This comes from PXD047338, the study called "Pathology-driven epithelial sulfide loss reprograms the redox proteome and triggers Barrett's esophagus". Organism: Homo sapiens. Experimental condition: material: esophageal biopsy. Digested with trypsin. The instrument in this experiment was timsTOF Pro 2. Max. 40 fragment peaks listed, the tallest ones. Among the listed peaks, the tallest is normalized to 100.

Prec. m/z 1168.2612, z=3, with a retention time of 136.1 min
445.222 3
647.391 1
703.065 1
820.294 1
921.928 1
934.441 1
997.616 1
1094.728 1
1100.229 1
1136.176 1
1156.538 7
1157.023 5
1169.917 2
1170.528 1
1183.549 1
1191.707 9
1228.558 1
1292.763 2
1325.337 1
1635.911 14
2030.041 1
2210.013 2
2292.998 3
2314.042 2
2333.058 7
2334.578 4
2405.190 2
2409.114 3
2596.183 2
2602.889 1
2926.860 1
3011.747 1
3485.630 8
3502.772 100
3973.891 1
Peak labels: 934.44: b16++, 997.62: y9+, 1156.54: b20++, 1191.71: y11+, 1292.76: y12+, 1635.91: y15+, 2409.11: b21+, 3502.77: prec+
Shortlist:
#1 STW[Oxidation]EVISNSEDFKNTIPM[Oxidation]VTPPPPPVFSLLK (30%)
Measured neutral mass: 3501.762 Da